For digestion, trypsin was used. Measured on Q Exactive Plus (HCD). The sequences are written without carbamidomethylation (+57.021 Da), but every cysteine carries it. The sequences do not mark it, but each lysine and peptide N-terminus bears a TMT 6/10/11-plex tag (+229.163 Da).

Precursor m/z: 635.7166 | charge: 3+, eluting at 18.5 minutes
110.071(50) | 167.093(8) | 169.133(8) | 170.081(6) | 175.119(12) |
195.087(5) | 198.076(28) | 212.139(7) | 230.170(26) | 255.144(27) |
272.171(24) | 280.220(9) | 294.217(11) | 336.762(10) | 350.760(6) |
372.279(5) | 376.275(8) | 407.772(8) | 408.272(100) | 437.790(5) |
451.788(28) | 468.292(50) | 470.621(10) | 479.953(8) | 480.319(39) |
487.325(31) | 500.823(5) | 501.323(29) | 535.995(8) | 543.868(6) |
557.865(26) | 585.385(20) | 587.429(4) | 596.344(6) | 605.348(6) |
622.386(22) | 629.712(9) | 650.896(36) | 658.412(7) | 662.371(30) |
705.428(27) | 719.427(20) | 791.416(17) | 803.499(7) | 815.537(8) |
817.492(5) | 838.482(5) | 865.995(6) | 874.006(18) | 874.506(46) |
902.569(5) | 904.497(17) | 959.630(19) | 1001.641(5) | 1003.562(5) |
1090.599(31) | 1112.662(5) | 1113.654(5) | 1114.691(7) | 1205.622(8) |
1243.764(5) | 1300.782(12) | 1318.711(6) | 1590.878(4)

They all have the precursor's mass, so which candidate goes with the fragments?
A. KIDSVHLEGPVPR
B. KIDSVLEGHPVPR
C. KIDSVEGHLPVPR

Chosen: B (KIDSVLEGHPVPR).

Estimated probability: 99%
Interpreted peaks: 110.071 = imm(H), 167.093 = int. GH-CO, 175.119 = y1, 195.087 = int. GH, 230.170 = intact tag, 255.144 = y2-NH3, 272.171 = y2, 294.217 = b1²⁺, 350.760 = b2²⁺, 408.272 = b3²⁺, 451.788 = b4²⁺, 468.292 = y4, 501.323 = b5²⁺, 557.865 = b6²⁺, 587.429 = b1, 605.348 = y5, 622.386 = b7²⁺, 629.712 = prec-H2O³⁺, 650.896 = b8²⁺, 662.371 = y6, 719.427 = b9²⁺, 791.416 = y7, 815.537 = b3, 817.492 = b11²⁺, 902.569 = b4, 904.497 = y8, 1001.641 = b5, 1003.562 = y9, 1090.599 = y10, 1205.622 = y11, 1243.764 = b7, 1300.782 = b8, 1318.711 = y12